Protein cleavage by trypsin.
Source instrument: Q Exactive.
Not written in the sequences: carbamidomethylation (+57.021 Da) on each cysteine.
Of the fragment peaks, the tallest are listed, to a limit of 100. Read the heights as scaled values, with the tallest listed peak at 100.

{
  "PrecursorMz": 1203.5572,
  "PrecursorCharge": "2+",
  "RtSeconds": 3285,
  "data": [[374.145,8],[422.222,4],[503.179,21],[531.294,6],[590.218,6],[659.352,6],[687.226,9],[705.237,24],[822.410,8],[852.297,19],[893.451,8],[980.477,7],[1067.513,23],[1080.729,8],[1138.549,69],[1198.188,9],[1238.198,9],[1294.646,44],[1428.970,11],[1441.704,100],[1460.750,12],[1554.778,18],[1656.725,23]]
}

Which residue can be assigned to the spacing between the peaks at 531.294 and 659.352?
Between the peaks lies a gap of 128.058, matching glutamine (Q), for which the residue mass is 128.059.

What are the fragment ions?
y5	531.294
y6 +Q	659.352
y7 +Y	822.410
y8 +A	893.451
y9 +S	980.477
y10 +S	1067.513
y11 +A	1138.549
y13 +GV	1294.646
y14 +F	1441.704
y15 +I	1554.778
b4	503.179
b5 +S	590.218
b6 +D	705.237
b7 +F	852.297
b6-H2O	687.226

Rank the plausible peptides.
[Gln->pyro-Glu]-QDFESDFIFGVASSAYQIEGGR
Estimated confidence: secure
Runners-up: nothing close